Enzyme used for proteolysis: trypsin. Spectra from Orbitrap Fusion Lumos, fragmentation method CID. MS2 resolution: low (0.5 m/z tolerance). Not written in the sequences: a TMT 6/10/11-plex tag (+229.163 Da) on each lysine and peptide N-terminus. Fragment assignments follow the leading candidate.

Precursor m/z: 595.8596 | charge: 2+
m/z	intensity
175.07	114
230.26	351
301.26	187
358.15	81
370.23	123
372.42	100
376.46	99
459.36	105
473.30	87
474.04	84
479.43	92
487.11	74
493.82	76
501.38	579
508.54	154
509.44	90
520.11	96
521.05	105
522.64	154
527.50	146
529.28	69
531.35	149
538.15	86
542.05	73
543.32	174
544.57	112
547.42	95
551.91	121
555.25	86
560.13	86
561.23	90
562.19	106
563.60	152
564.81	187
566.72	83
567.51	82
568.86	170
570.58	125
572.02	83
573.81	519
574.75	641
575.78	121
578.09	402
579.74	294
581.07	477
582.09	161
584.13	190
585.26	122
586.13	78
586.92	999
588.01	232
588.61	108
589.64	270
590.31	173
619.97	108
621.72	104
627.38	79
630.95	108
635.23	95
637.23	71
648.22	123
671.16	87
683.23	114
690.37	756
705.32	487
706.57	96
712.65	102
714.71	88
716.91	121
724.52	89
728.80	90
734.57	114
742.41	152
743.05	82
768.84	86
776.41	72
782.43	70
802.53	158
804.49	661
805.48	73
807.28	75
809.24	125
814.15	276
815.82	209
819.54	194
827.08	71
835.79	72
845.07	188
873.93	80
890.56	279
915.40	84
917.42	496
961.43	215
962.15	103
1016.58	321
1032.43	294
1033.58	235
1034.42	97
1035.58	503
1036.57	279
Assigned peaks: 175.07 [y1]; 543.32 [y5]; 690.37 [y6]; 819.54 [y7]; 890.56 [y8]; 301.26 [b1]; 372.42 [b2]; 501.38 [b3]; 648.22 [b4]; 705.32 [b5]; 804.49 [b6]; 917.42 [b7]; 1016.58 [b8]; 473.30 [a3]; 776.41 [a6]; 586.92 [precursor-H2O 2+]; 805.48 [b6 13C]
Sequence: AAEFGVLVR (secure)
Mass error: +2.1 ppm | Explained intensity: 31% | Bonds covered: 8 of 8 | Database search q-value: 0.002 | Precursor neutral mass: 1189.705 Da